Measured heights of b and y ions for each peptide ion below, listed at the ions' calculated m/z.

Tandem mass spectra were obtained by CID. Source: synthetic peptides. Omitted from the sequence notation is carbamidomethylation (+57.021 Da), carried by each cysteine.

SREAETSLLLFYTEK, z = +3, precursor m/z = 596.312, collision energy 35
(187.095) 3 (b3^2+)
(189.105) 3 (y3^2+)
(222.614) 6 (b4^2+)
(244.140) 14 (b2)
(276.155) 61 (y2)
(287.135) 4 (b5^2+)
(337.659) 8 (b6^2+)
(344.171) 18 (y5^2+)
(373.183) 28 (b3)
(377.203) 224 (y3)
(381.175) 14 (b7^2+)
(400.713) 107 (y6^2+)
(437.717) 265 (b8^2+)
(444.220) 22 (b4)
(457.255) 81 (y7^2+)
(494.259) 507 (b9^2+)
(513.797) 67 (y8^2+)
(540.266) 509 (y4)
(550.801) 579 (b10^2+)
(557.313) 241 (y9^2+)
(573.263) 75 (b5)
(607.837) 15 (y10^2+)
(624.335) 322 (b11^2+)
(672.358) 7 (y11^2+)
(674.310) 38 (b6)
(687.335) 999 (y5)
(705.867) 308 (b12^2+)
(707.877) 38 (y12^2+)
(756.391) 579 (b13^2+)
(761.342) 87 (b7)
(772.398) 23 (y13^2+)
(800.419) 613 (y6)
(820.912) 61 (b14^2+)
(850.449) 6 (y14^2+)
(874.427) 192 (b8)
(913.503) 203 (y7)
(987.511) 143 (b9)
(1026.587) 17 (y8)
(1100.595) 21 (b10)
(1113.619) 15 (y9)
(1214.667) 1 (y10)
(1247.663) 8 (b11)
(1343.709) 1 (y11)
(1414.746) 1 (y12)

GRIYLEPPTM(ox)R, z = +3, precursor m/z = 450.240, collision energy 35
(161.581) 1 (y2^2+)
(175.119) 6 (y1)
(212.105) 2 (y3^2+)
(214.130) 1 (b2)
(260.631) 14 (y4^2+)
(302.184) 31 (b5^2+)
(309.157) 999 (y5^2+)
(322.154) 2 (y2)
(327.214) 3 (b3)
(366.706) 371 (b6^2+)
(373.679) 12 (y6^2+)
(415.232) 111 (b7^2+)
(423.202) 10 (y3)
(430.221) 5 (y7^2+)
(463.758) 7 (b8^2+)
(490.277) 10 (b4)
(520.255) 76 (y4)
(568.294) 1 (y9^2+)
(587.800) 15 (b10^2+)
(603.361) 28 (b5)
(617.308) 222 (y5)
(732.404) 397 (b6)
(746.350) 4 (y6)
(829.457) 1 (b7)

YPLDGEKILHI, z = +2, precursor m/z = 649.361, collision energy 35
(261.123) 49 (b2)
(269.161) 101 (y2)
(312.216) 2 (y5^2+)
(374.207) 48 (b3)
(376.737) 2 (y6^2+)
(382.245) 41 (y3)
(402.200) 2 (b7^2+)
(405.248) 16 (y7^2+)
(462.761) 43 (y8^2+)
(489.234) 155 (b4)
(495.329) 27 (y4)
(515.284) 3 (b9^2+)
(519.303) 101 (y9^2+)
(546.256) 10 (b5)
(567.830) 462 (y10^2+)
(583.814) 999 (b10^2+)
(623.424) 61 (y5)
(675.298) 32 (b6)
(752.466) 16 (y6)
(803.393) 31 (b7)
(809.488) 178 (y7)
(916.477) 44 (b8)
(924.515) 153 (y8)
(1029.562) 147 (b9)
(1037.599) 134 (y9)
(1134.652) 10 (y10)
(1166.620) 6 (b10)

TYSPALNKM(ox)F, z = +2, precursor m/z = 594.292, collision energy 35
(265.118) 530 (b2)
(313.122) 363 (y2)
(352.150) 314 (b3)
(370.194) 1 (y6^2+)
(418.720) 290 (y7^2+)
(438.235) 47 (b8^2+)
(441.217) 217 (y3)
(449.203) 12 (b4)
(462.236) 915 (y8^2+)
(520.240) 139 (b5)
(543.768) 73 (y9^2+)
(555.260) 325 (y4)
(633.324) 88 (b6)
(668.344) 130 (y5)
(739.381) 105 (y6)
(747.367) 92 (b7)
(836.433) 999 (y7)
(875.462) 342 (b8)
(923.466) 945 (y8)
(1022.498) 186 (b9)

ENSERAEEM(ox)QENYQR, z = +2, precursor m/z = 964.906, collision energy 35
(303.178) 6 (y2)
(466.241) 65 (y3)
(546.717) 25 (b9^2+)
(580.284) 643 (y4)
(616.269) 165 (b5)
(657.275) 11 (y10^2+)
(687.306) 55 (b6)
(709.326) 97 (y5)
(732.289) 32 (b12^2+)
(735.326) 616 (y11^2+)
(799.847) 57 (y12^2+)
(813.820) 40 (b13^2+)
(816.348) 494 (b7)
(837.385) 117 (y6)
(843.363) 113 (y13^2+)
(900.384) 999 (y14^2+)
(945.391) 523 (b8)
(984.420) 203 (y7)
(1092.426) 63 (b9)
(1113.463) 294 (y8)
(1220.485) 78 (b10)
(1242.505) 50 (y9)
(1313.543) 134 (y10)
(1349.527) 313 (b11)
(1463.570) 80 (b12)
(1754.692) 138 (b14)

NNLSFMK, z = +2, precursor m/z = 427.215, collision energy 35
(147.113) 170 (y1)
(229.093) 453 (b2)
(278.153) 72 (y2)
(313.173) 3 (y5^2+)
(342.177) 361 (b3)
(370.194) 90 (y6^2+)
(512.254) 722 (y4)
(576.278) 8 (b5)
(625.338) 999 (y5)
(707.318) 88 (b6)
(739.381) 78 (y6)

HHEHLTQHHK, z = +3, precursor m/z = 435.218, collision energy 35
(147.113) 96 (y1)
(211.119) 91 (y3^2+)
(271.117) 474 (b4^2+)
(275.125) 372 (b2)
(275.148) 372 (y4^2+)
(284.172) 176 (y2)
(325.672) 322 (y5^2+)
(327.659) 387 (b5^2+)
(378.183) 157 (b6^2+)
(382.214) 427 (y6^2+)
(404.168) 200 (b3)
(421.231) 299 (y3)
(442.212) 166 (b7^2+)
(510.742) 340 (b8^2+)
(515.265) 246 (y8^2+)
(541.227) 415 (b4)
(549.289) 54 (y4)
(579.271) 684 (b9^2+)
(583.794) 999 (y9^2+)
(650.337) 239 (y5)
(755.358) 170 (b6)
(883.417) 117 (b7)
(1020.476) 47 (b8)

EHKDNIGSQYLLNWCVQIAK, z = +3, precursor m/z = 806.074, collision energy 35
(267.109) 20 (b2)
(312.640) 5 (b5^2+)
(331.234) 149 (y3)
(359.699) 17 (y6^2+)
(369.182) 10 (b6^2+)
(395.204) 18 (b3)
(441.209) 41 (b8^2+)
(452.739) 15 (y7^2+)
(459.293) 195 (y4)
(505.239) 57 (b9^2+)
(509.761) 88 (y8^2+)
(510.231) 27 (b4)
(558.361) 189 (y5)
(566.303) 66 (y9^2+)
(586.770) 136 (b10^2+)
(622.845) 104 (y10^2+)
(624.274) 46 (b5)
(643.312) 528 (b11^2+)
(699.854) 803 (b12^2+)
(704.376) 66 (y11^2+)
(718.392) 527 (y6)
(737.358) 121 (b6)
(756.876) 657 (b13^2+)
(840.432) 102 (y14^2+)
(849.915) 363 (b14^2+)
(881.411) 35 (b8)
(896.974) 33 (y15^2+)
(904.471) 792 (y7)
(929.931) 157 (b15^2+)
(953.996) 63 (y16^2+)
(1009.470) 38 (b9)
(1011.509) 56 (y17^2+)
(1018.514) 999 (y8)
(1043.494) 415 (b17^2+)
(1075.557) 237 (y18^2+)
(1100.036) 496 (b18^2+)
(1131.598) 577 (y9)
(1144.086) 34 (y19^2+)
(1172.533) 58 (b10)
(1244.682) 184 (y10)
(1285.617) 46 (b11)
(1398.701) 51 (b12)
(1407.745) 65 (y11)
(1512.744) 12 (b13)
(1535.804) 8 (y12)

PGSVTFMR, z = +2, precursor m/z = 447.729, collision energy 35
(155.081) 224 (b2)
(175.119) 71 (y1)
(242.114) 214 (b3)
(306.159) 88 (y2)
(327.176) 6 (y5^2+)
(341.182) 191 (b4)
(370.692) 9 (y6^2+)
(399.202) 4 (y7^2+)
(442.230) 11 (b5)
(453.228) 167 (y3)
(554.276) 999 (y4)
(589.298) 27 (b6)
(653.344) 271 (y5)
(720.339) 26 (b7)
(740.376) 632 (y6)
(797.397) 725 (y7)

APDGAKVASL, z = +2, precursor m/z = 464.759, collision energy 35
(132.102) 7 (y1)
(169.097) 50 (b2)
(219.134) 101 (y2)
(259.171) 1 (y5^2+)
(284.124) 64 (b3)
(290.171) 12 (y3)
(320.177) 3 (b7^2+)
(323.200) 5 (y7^2+)
(341.146) 32 (b4)
(355.695) 10 (b8^2+)
(380.714) 24 (y8^2+)
(389.239) 13 (y4)
(399.211) 34 (b9^2+)
(412.183) 52 (b5)
(429.240) 999 (y9^2+)
(517.334) 67 (y5)
(540.278) 23 (b6)
(588.372) 37 (y6)
(639.346) 43 (b7)
(645.393) 136 (y7)
(710.383) 158 (b8)
(760.420) 283 (y8)
(797.415) 94 (b9)
(857.473) 9 (y9)

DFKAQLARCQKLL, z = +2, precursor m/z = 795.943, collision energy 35
(245.186) 4 (y2)
(263.103) 4 (b2)
(352.192) 2 (b6^2+)
(373.281) 54 (y3)
(391.198) 15 (b3)
(409.239) 2 (y6^2+)
(462.235) 71 (b4)
(501.300) 10 (y8^2+)
(501.340) 10 (y4)
(545.777) 6 (b9^2+)
(565.329) 8 (y9^2+)
(590.293) 75 (b5)
(600.848) 36 (y10^2+)
(609.806) 129 (b10^2+)
(661.370) 33 (y5)
(664.895) 258 (y11^2+)
(673.854) 904 (b11^2+)
(703.377) 71 (b6)
(730.396) 999 (b12^2+)
(738.429) 561 (y12^2+)
(774.414) 78 (b7)
(817.471) 99 (y6)
(888.508) 153 (y7)
(930.516) 96 (b8)
(1001.592) 101 (y8)
(1090.546) 30 (b9)
(1129.651) 100 (y9)
(1200.688) 117 (y10)
(1218.605) 94 (b10)
(1328.783) 3 (y11)
(1346.700) 11 (b11)
(1459.784) 1 (b12)

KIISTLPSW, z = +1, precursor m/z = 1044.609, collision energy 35
(292.129) 1 (y2)
(355.270) 17 (b3)
(389.182) 51 (y3)
(442.302) 13 (b4)
(502.266) 18 (y4)
(543.350) 46 (b5)
(603.314) 33 (y5)
(656.434) 669 (b6)
(690.346) 11 (y6)
(753.487) 30 (b7)
(803.430) 17 (y7)
(840.519) 999 (b8)
(916.514) 8 (y8)

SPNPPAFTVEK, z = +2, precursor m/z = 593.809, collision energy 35
(185.092) 85 (b2)
(276.155) 12 (y2)
(299.135) 26 (b3)
(375.224) 13 (y3)
(396.188) 131 (b4)
(396.219) 131 (y7^2+)
(444.745) 346 (y8^2+)
(476.271) 44 (y4)
(493.241) 167 (b5)
(501.766) 456 (y9^2+)
(550.293) 157 (y10^2+)
(564.278) 14 (b6)
(623.340) 34 (y5)
(694.377) 30 (y6)
(711.346) 10 (b7)
(791.430) 311 (y7)
(812.394) 10 (b8)
(888.483) 999 (y8)
(911.462) 18 (b9)
(1002.525) 185 (y9)
(1040.505) 31 (b10)
(1099.578) 1 (y10)

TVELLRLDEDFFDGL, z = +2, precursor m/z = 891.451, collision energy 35
(304.150) 272 (y3)
(330.166) 40 (b3)
(413.263) 10 (b7^2+)
(443.250) 40 (b4)
(451.219) 608 (y4)
(535.298) 34 (b9^2+)
(556.334) 35 (b5)
(598.287) 259 (y5)
(666.346) 183 (b11^2+)
(670.330) 17 (y11^2+)
(712.435) 361 (b6)
(713.314) 438 (y6)
(726.872) 103 (y12^2+)
(739.880) 304 (b12^2+)
(791.393) 163 (y13^2+)
(797.393) 227 (b13^2+)
(825.519) 887 (b7)
(825.904) 887 (b14^2+)
(842.357) 231 (y7)
(940.546) 393 (b8)
(957.384) 155 (y8)
(1069.589) 768 (b9)
(1070.468) 715 (y9)
(1184.616) 515 (b10)
(1226.569) 318 (y10)
(1331.684) 999 (b11)
(1339.653) 45 (y11)
(1452.737) 41 (y12)
(1478.753) 881 (b12)
(1581.780) 34 (y13)
(1593.780) 7 (b13)
(1650.801) 10 (b14)